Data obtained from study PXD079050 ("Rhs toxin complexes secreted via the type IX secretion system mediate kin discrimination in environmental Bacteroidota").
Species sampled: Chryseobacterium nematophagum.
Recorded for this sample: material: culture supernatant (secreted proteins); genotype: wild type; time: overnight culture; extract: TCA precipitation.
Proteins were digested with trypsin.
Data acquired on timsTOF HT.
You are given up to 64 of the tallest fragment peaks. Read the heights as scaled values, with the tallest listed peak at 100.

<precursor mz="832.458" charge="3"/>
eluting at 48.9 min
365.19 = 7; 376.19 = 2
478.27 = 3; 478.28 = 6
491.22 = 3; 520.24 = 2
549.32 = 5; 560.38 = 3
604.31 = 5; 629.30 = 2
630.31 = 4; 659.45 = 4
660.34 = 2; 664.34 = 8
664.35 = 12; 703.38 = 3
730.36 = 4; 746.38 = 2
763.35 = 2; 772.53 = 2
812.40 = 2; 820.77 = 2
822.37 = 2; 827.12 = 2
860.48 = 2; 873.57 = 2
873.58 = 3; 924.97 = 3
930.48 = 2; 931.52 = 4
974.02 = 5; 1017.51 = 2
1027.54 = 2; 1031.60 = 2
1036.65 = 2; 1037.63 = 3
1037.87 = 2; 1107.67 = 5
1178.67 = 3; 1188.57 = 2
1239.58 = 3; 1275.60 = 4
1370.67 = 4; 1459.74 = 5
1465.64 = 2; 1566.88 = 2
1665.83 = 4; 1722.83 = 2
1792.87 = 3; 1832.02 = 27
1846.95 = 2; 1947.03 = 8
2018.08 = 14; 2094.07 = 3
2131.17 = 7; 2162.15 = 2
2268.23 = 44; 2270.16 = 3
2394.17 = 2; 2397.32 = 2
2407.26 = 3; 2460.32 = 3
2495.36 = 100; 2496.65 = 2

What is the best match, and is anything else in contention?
{"VQHIAN(+0.98)PPADGSSIAYTLVKVVSK": 0.99}

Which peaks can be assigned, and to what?
365.19 (b3), 478.28 (b4), 549.32 (b5), 560.38 (y5), 629.30 (b13-H2O^2+), 659.45 (y6), 664.35 (b6), 730.36 (b15^2+), 772.53 (y7), 873.58 (y8), 974.02 (y19^2+), 1036.65 (y9), 1107.67 (y10), 1188.57 (b12), 1275.60 (b13), 1370.67 (b14-H2O), 1459.74 (b15), 1566.88 (y15), 1832.02 (y18), 1947.03 (y19), 2018.08 (y20), 2131.17 (y21), 2268.23 (y22), 2495.36 (precursor)

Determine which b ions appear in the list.
b3, b4, b5, b6, b12, b13 and b15.

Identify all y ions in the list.
y5, y6, y7, y8, y9, y10, y15, y18, y19, y20, y21 and y22.

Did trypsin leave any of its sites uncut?
The enzyme failed to cut after K20, giving a count of 1.